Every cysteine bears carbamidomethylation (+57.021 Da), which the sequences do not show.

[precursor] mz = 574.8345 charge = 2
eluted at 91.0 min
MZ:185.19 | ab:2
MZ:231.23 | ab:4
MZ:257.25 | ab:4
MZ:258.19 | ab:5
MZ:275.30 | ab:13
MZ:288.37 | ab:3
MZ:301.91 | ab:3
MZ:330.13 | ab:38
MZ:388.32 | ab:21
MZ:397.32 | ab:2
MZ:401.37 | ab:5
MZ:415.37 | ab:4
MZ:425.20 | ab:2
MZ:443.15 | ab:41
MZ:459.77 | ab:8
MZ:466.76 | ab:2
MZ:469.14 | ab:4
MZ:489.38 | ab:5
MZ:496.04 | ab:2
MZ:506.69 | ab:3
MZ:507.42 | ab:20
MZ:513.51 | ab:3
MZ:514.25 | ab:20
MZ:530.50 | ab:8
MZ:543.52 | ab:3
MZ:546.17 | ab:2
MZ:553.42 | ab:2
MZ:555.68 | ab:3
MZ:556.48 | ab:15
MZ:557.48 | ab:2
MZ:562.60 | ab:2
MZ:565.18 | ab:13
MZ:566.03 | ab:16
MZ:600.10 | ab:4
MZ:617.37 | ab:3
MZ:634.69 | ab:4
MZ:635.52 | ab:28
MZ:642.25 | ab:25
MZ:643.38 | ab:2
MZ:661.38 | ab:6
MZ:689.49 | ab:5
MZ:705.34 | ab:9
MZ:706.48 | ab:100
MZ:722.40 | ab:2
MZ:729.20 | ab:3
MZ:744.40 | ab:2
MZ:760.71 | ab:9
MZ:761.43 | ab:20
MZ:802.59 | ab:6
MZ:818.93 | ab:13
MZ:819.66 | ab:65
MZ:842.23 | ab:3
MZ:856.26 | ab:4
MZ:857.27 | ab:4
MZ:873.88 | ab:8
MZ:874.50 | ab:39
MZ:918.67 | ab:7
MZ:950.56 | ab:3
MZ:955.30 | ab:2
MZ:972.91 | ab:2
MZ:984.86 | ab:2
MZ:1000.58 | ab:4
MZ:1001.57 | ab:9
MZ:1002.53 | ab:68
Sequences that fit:
#1 DDVIAQLIQK(+6.02) 0.99
PTMs: a heavy SILAC label on K10
Molecular formula: C44[13C]6H87N13O17
Theoretical neutral mass: 1147.6544 Da
Protein: Nucleolar protein 9 (NOP9, P47077)
Species: Saccharomyces cerevisiae
Neutral mass: 1147.654 Da
Order not fixed by the main ion series: L7-K10
Identified fragments: 231.23 -> b2; 330.13 -> b3; 425.20 -> b4-H2O; 443.15 -> b4; 489.38 -> y4-H2O; 507.42 -> y4; 514.25 -> b5; 566.03 -> precursor-H2O 2+; 635.52 -> y5; 642.25 -> b6; 643.38 -> b6 isotope; 689.49 -> y6-NH3; 706.48 -> y6; 802.59 -> y7-NH3; 819.66 -> y7; 918.67 -> y8

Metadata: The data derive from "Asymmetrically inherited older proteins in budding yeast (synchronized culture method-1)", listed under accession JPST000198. This sample is of Saccharomyces cerevisiae origin. Sample details: material: daughter cells; treatment: alpha-factor synchronization; time: one cell cycle after G1 release; fraction: fraction 1. Proteins were cut into peptides with trypsin. The mass spectrometer was LTQ Orbitrap. Fragment masses are of low resolution, good to about 0.5 m/z.